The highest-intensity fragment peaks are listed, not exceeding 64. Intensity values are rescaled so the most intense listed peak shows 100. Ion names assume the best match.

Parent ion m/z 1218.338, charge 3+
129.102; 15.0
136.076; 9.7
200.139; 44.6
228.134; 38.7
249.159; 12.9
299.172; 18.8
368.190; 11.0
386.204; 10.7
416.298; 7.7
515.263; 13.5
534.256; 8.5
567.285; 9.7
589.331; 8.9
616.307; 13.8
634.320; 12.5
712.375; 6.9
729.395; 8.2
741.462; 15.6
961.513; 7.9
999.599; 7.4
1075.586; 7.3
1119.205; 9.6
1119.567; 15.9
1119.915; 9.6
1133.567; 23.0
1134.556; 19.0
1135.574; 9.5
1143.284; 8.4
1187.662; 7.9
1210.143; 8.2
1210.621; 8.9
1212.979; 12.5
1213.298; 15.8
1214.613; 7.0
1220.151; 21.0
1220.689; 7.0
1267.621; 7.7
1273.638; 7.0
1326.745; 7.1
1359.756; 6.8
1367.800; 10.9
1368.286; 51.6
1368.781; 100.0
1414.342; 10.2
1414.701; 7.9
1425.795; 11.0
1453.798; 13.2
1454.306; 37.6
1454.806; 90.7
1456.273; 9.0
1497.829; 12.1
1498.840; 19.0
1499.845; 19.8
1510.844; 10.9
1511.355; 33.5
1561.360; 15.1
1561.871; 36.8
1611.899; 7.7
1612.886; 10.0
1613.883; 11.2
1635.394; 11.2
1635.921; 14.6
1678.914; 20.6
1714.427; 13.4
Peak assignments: 416.298 y3 +IRK, 741.462 y6 +PVE, 1326.745 y12, 1453.798 y27++, 228.134 b2 +NI, 299.172 b3 +A, 386.204 b4 +S, 634.320 b6 +FT, 129.102 y1-H2O, 368.190 b4-H2O, 515.263 b5-H2O, 616.307 b6-H2O, 729.395 b7-H2O, 200.139 a2, 1454.306 y27++ M+1, 1454.806 y27++ M+2
Rank 1: NIASFTIGDPAQLLVNMKEKGVWAAGTVPVEIRK, 90%
PTMs: none; Chemical formula: C165H270N44O47S; Calculated monoisotopic mass: 3651.9811 Da; Explained intensity: 33%; Protein match: Uncharacterized protein (Amuc_1569, B2ULK3); Organism: Akkermansia muciniphila; Observed mass: 3651.992 Da

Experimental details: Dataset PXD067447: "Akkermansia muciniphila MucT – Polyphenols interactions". This one is from Akkermansia muciniphila ATCC BAA-835. Sample conditions: strain: MucT (ATCC BAA-835); material: cells; medium: basal medium; treatment: vehicle control; time: 21 h. Digestion was done with trypsin. Instrument: Orbitrap Exploris 480, HCD.